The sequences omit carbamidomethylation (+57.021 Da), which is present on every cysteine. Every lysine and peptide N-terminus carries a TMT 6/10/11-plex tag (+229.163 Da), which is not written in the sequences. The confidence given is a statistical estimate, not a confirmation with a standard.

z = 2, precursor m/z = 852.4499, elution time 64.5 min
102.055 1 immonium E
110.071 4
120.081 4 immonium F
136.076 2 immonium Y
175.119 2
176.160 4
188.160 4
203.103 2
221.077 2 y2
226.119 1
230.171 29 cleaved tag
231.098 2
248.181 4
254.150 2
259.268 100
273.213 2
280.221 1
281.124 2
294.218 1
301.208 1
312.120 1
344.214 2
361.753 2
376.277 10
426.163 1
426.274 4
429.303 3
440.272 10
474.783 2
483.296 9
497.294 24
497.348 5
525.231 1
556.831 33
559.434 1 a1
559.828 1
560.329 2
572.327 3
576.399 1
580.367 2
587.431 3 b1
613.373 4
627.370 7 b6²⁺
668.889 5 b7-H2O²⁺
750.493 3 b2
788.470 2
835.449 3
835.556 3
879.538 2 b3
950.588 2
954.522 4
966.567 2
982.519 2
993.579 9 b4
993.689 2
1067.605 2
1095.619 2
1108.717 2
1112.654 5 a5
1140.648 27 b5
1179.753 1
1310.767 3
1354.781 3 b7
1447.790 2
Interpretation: KYENFLTESD - 0.99
Elemental formula: C71[13C]8H120N14[15N]2O25 | Calculated mass: 1702.8820 Da | Mass error: +1.9 ppm | Intensity explained: 27% | Protein match: Glycerol uptake operon antiterminator regulatory protein (glpP, P30300) | Organism: Bacillus subtilis | Measured neutral mass: 1702.885 Da

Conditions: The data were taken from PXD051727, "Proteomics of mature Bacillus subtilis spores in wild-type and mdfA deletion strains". The material is from Bacillus subtilis PY79. Conditions of this sample: strain: PY79; material: mature spores; extract: high pH reversed-phase peptide fraction; fraction: 3. The sample was digested using trypsin. Acquired on Orbitrap Fusion.